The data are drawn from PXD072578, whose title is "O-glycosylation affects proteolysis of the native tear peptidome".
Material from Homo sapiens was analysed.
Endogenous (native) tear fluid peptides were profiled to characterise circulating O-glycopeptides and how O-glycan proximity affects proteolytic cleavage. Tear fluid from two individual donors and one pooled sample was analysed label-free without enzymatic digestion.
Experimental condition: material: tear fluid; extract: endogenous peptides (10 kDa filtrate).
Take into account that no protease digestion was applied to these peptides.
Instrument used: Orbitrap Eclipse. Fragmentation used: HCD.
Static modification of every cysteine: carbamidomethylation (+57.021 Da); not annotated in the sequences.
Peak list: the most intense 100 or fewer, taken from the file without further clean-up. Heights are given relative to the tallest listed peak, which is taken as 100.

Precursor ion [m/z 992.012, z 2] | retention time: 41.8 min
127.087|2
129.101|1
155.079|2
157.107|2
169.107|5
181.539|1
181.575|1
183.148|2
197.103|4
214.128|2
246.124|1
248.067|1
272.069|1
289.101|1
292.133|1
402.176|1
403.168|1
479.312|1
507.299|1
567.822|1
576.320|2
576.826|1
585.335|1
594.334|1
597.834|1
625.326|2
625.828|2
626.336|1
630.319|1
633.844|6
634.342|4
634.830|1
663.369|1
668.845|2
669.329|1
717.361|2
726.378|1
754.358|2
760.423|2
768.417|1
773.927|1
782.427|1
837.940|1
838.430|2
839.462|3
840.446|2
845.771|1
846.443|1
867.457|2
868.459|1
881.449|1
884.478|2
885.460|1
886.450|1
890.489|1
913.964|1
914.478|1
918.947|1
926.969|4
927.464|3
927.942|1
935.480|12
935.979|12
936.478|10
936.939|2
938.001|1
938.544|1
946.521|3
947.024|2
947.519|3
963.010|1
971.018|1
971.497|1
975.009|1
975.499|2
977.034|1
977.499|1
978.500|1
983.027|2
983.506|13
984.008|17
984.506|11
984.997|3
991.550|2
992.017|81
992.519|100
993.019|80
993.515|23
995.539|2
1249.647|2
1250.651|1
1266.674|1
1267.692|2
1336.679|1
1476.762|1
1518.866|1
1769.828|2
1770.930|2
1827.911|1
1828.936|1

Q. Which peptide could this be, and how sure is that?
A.
1. RGPPVSCIKRDSPIQCI - 0.99

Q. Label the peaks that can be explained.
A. precursor++ isotope 992.519; precursor++ 992.017; precursor++ 2nd isotope 993.019; precursor++ 3rd isotope 993.515; precursor-NH3++ isotope 984.008; precursor-NH3++ 983.506; precursor-NH3++ 2nd isotope 984.506; b11++ 633.844; b2-NH3 197.103; b11++ isotope 634.342; y6 717.361; precursor-H2O++ 983.027; b8 867.457; b11-NH3 1249.647; b9 995.539; b2 214.128; b11-NH3++ 625.326; b7 754.358; b12-NH3++ 668.845; b10++ 576.320; b11-NH3++ isotope 625.828; b14++ 782.427; y16++ 913.964; y5 630.319; b11 1266.674; y3-H2O 402.176; b15++ 846.443; b8 isotope 868.459; b6 594.334; b11-NH3 isotope 1250.651; b15-NH3++ 837.940; y2 292.133; b10-NH3++ 567.822; b9-NH3 978.500; b14-NH3++ 773.927; y15++ 885.460; b12-NH3 1336.679; b5 507.299; y3-NH3 403.168; b10++ isotope 576.826

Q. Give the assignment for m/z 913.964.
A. You are looking at y16++ at m/z 913.964, which corresponds to the last 16 residues (GPPVSCIKRDSPIQCI), charge 2+.

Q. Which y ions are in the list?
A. y2, y5, y6, y15 and y16.

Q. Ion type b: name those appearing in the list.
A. b2, b5, b6, b7, b8, b9, b10, b11, b14 and b15.